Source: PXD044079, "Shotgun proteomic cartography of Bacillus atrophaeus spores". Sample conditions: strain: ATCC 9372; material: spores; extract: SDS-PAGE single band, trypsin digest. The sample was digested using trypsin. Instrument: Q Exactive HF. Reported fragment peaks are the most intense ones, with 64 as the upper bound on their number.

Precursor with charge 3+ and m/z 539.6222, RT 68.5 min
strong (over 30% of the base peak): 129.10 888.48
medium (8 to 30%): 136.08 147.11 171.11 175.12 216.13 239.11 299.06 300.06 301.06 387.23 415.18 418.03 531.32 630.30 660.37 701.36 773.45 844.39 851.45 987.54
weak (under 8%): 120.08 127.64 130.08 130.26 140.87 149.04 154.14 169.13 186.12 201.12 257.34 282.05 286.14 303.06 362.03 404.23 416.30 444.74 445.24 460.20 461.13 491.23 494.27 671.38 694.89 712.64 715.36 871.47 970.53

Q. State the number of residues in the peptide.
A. Its length is 14 residues.

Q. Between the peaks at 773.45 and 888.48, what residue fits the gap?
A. Subtraction gives 115.03, which matches the residue mass of aspartate (D) (115.03).

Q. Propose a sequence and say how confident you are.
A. SKEN[Deamidated]GLVDLEDLKR
Est. probability: 95%

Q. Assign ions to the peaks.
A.
m/z 175.12: y1+
m/z 416.30: y3+
m/z 531.32: y4+
m/z 660.37: y5+
m/z 773.45: y6+
m/z 387.23: y6++
m/z 888.48: y7+
m/z 444.74: y7++
m/z 987.54: y8+
m/z 494.27: y8++
m/z 701.36: y12++
m/z 216.13: b2+
m/z 460.20: b4+
m/z 630.30: b6+
m/z 844.39: b8+
m/z 871.47: y7-NH3+
m/z 970.53: y8-NH3+
m/z 286.14: internal-N[Deamidated]GL
m/z 415.18: internal-EN[Deamidated]GL
m/z 445.24: y7++ isotope

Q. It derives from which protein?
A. Probable glycine dehydrogenase (decarboxylating) subunit 2 (gcvPB, A0ABM5LYY3), residues 192 to 205.

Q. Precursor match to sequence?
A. The m/z calculates to 539.6212, so the error is +1.9 ppm.

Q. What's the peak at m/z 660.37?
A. The peak at m/z 660.37 is the ion y5+, which here means the last 5 residues (EDLKR), charge 1+.

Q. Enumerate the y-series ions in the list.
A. y1, y3, y4, y5, y6, y7, y8 and y12.